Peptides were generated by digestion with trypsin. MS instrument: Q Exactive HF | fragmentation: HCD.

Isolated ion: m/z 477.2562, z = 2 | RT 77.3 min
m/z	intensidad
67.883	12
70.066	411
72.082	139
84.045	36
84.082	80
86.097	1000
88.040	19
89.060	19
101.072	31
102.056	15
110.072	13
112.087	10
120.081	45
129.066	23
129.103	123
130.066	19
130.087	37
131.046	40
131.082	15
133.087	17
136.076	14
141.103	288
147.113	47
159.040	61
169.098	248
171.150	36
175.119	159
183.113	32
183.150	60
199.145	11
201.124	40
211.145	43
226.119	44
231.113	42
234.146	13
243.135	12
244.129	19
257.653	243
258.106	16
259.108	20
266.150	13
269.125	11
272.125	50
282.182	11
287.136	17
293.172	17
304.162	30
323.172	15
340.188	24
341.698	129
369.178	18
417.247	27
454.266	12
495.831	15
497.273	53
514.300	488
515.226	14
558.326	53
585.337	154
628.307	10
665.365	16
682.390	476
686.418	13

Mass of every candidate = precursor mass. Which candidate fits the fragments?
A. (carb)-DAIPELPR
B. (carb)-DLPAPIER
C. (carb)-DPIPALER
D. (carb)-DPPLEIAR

Option B.

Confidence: fairly confident
Interpreted peaks: 70.066 is imm P, 84.045 is imm E-H2O, 86.097 is imm L/I, 88.040 is imm D, 102.056 is imm E, 112.087 is imm R-NH3, 131.046 is a1, 141.103 is internal PA-CO, 159.040 is b1, 169.098 is internal PA, 175.119 is y1, 183.150 is internal LP-CO, 211.145 is internal LP, 243.135 is internal IE, 244.129 is a2, 257.653 is y4²⁺, 266.150 is internal PAP, 272.125 is b2, 282.182 is internal LPA, 287.136 is y2-NH3, 293.172 is y5²⁺, 304.162 is y2, 340.188 is internal PIE, 341.698 is y6²⁺, 369.178 is b3, 417.247 is y3, 497.273 is y4-NH3, 514.300 is y4, 585.337 is y5, 665.365 is y6-NH3, 682.390 is y6